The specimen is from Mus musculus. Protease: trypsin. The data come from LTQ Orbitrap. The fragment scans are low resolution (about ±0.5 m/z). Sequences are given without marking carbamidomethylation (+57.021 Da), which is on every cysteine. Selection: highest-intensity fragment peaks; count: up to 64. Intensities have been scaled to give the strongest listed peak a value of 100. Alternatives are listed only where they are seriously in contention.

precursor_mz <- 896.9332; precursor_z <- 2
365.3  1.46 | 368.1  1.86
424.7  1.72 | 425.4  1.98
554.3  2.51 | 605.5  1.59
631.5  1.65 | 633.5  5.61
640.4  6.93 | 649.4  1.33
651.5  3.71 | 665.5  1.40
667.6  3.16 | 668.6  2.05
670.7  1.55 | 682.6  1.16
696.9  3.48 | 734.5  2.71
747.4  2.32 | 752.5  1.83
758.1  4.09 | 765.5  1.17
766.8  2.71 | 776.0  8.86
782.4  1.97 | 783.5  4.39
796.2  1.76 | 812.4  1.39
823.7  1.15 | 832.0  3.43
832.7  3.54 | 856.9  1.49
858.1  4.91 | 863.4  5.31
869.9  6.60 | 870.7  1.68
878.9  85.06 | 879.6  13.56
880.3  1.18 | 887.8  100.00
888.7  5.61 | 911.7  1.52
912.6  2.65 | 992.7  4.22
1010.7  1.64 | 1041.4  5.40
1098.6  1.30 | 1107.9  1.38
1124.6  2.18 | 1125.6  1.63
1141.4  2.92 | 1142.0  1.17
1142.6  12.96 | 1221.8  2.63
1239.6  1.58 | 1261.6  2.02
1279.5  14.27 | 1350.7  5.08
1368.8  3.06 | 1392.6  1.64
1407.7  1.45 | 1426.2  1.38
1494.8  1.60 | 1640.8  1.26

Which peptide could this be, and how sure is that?
1) ELGTLHTEETQEGSQK(+6) (near certain)

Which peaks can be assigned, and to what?
554.3 (y(5)), 783.5 (y(7)), 912.6 (y(8)), 1041.4 (y(9)), 1142.6 (y(10)), 640.4 (y(11)(2+)), 696.9 (y(12)(2+)), 747.4 (y(13)(2+)), 776.0 (y(14)(2+)), 832.7 (y(15)(2+)), 651.5 (b(6)), 1239.6 (b(11)), 1368.8 (b(12)), 1640.8 (b(15)), 1124.6 (y(10)-H2O), 1261.6 (y(11)-H2O), 633.5 (b(6)-H2O), 734.5 (b(7)-H2O), 863.4 (b(8)-H2O), 992.7 (b(9)-H2O), 1221.8 (b(11)-H2O), 1350.7 (b(12)-H2O), 887.8 (precursor-H2O(2+))

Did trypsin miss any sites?
Zero missed sites.

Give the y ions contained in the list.
y5, y7, y8, y9, y10, y11, y12, y13, y14 and y15.

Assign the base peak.
m/z 887.8 is identified as precursor-H2O(2+), representing the whole peptide after loss of water.